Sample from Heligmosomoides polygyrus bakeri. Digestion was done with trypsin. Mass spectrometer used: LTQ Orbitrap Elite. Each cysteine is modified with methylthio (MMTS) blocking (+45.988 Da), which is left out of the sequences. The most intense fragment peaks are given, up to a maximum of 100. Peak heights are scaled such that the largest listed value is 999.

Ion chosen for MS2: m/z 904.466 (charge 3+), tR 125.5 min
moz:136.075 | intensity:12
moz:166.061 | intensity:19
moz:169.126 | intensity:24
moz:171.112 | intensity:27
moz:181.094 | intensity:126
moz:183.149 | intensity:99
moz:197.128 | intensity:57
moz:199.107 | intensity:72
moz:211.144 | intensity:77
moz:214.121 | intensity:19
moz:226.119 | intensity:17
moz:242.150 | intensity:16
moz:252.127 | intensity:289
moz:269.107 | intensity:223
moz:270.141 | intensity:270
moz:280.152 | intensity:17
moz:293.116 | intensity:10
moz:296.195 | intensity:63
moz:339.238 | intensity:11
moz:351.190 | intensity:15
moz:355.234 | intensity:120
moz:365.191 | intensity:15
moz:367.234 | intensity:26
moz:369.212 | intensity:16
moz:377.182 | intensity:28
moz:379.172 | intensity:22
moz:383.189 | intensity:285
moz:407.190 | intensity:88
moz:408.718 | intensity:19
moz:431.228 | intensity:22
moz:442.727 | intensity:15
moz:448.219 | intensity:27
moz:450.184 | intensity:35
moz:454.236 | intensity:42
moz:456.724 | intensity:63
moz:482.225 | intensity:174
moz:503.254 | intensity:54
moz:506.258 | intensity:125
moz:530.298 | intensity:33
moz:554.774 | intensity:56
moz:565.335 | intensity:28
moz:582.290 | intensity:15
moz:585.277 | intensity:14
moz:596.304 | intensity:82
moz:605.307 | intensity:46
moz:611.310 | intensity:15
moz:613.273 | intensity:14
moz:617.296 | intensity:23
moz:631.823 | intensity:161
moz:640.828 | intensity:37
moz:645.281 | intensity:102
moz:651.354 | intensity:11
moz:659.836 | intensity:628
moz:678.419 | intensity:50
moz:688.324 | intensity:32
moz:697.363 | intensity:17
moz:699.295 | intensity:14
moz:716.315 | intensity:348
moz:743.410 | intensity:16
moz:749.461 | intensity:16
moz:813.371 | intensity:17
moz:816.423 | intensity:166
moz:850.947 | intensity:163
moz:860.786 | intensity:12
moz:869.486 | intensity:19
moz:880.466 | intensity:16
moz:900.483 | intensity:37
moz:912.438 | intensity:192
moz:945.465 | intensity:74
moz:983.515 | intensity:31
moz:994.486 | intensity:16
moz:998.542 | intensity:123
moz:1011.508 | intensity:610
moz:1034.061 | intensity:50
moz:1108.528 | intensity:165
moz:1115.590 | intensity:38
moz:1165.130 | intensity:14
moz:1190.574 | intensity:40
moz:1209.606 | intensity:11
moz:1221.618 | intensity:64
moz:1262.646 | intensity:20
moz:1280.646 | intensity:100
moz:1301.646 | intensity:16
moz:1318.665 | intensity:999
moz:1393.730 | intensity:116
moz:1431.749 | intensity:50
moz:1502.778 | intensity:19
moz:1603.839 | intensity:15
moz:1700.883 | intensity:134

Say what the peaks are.
  136.075 imm. Y
  171.112 internal-PT-CO
  183.149 internal-IP-CO
  197.128 internal-PV
  199.107 internal-PT
  211.144 internal-IP
  214.121 internal-NV
  269.107 b2
  296.195 internal-PVV
  367.234 internal-APVV
  369.212 internal-VPTA
  377.182 internal-NVY
  407.190 b7 2+
  408.718 y7 2+
  431.228 internal-VYAP
  448.219 internal-NVYA
  450.184 y4
  456.724 b8 2+
  506.258 b9 2+
  565.335 internal-PVVPTA
  596.304 b11-H2O 2+
  605.307 b11 2+
  611.310 y10 2+
  631.823 b12-H2O 2+
  640.828 b12 2+
  645.281 b5
  659.836 y11 2+
  688.324 a6
  697.363 b13 2+
  699.295 b6-NH3
  716.315 b6
  813.371 b7
  816.423 y7
  850.947 y15 2+
  860.786 y23 3+
  900.483 y16 2+
  912.438 b8
  945.465 y8
  983.515 a9
  994.486 b9-NH3
  998.542 y18 2+
  1011.508 b9
  1034.061 y19 2+
  1108.528 y9
  1115.590 y20 2+
  1165.130 y21 2+
  1209.606 b11
  1221.618 y10
  1262.646 b12-H2O
  1280.646 b12
  1301.646 y11-NH3
  1318.665 y11
  1393.730 b13
  1431.749 y12
  1502.778 y13
  1700.883 y15

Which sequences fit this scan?
MHNVYAPVVPTAIPIYEPLRPGCK
P(correct): 99%
Competing matches: none in contention